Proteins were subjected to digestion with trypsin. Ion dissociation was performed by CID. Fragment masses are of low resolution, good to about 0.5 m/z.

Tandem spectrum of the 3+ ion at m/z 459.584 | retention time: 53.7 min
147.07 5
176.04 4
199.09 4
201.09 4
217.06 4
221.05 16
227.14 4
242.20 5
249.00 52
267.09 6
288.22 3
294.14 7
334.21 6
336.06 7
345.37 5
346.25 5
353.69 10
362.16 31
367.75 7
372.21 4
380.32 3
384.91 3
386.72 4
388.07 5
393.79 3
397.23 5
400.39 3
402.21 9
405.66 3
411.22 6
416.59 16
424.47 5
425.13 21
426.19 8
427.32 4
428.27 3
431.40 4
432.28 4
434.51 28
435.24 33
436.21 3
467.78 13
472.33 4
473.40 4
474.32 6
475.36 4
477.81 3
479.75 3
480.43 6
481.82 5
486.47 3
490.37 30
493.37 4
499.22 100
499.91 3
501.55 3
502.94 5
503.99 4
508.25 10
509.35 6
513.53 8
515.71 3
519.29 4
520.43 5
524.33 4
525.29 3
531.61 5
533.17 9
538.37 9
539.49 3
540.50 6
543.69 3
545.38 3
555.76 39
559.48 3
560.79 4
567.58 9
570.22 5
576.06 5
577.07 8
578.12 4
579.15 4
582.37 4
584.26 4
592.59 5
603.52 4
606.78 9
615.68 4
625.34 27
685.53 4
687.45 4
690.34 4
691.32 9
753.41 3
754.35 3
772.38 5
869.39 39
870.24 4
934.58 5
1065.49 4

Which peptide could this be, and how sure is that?
EHIKPFSLMFK
Confidence: very strong, 99%

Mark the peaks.
y1 147.07
y2 294.14
y3 425.13
y4 538.37
y5 625.34
y6 772.38
y6++ 386.72
y7 869.39
y7++ 435.24
y8++ 499.22
y9++ 555.76
y10+++ 416.59
b2 267.09
b4 508.25
b2-H2O 249.00
b8-H2O++ 467.78
b9-H2O++ 533.17
b10-H2O++ 606.78
b3-H2O or b9+++ 362.16
y8-H2O++ or b4-H2O 490.37
y3 isotope 426.19
y4 isotope 539.49
y7 isotope 870.24

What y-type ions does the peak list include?
y1, y2, y3, y4, y5, y6, y7, y8, y9 and y10.

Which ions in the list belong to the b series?
b2 and b4.

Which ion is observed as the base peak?
Peak m/z 499.22 -> y8++: the last 8 residues (KPFSLMFK), charge 2+.